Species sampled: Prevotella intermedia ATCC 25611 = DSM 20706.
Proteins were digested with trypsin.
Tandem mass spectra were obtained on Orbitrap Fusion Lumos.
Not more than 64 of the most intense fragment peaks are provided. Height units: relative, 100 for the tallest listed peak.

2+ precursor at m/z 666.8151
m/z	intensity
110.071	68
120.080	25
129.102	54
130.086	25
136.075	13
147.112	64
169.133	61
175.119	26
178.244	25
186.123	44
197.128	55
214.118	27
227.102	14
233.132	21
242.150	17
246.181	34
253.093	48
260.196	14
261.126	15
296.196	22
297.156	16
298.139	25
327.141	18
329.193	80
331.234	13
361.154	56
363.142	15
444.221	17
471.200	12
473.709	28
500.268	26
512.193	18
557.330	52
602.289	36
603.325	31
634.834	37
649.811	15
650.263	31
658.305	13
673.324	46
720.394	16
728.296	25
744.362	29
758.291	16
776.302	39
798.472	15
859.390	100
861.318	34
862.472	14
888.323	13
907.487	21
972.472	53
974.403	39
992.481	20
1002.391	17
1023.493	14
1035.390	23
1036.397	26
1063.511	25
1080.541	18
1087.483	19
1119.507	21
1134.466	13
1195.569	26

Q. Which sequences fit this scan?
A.
1. HDQMTYPEALK [high]

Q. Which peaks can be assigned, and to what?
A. 110.071 = immonium H, 129.102 = y1-18, 130.086 = y1-17, 136.075 = immonium Y, 147.112 = y1, 253.093 = b2, 260.196 = y2, 298.139 = int(PEA), 331.234 = y3, 361.154 = int(QMT), 363.142 = b3-18, 512.193 = b4, 557.330 = y5, 658.305 = prec-17(2+), 720.394 = y6, 758.291 = b6-18, 776.302 = b6, 1002.391 = b8, 1063.511 = y9-17, 1080.541 = y9, 1195.569 = y10
Likely co-fragmented peptide: GEFHEM[Oxidation]NIIVK, charge 2, m/z 666.83; its peaks: 246.181 = y2, 471.200 = b4, 861.318 = b7, 862.472 = y7, 974.403 = b8, 1087.483 = b9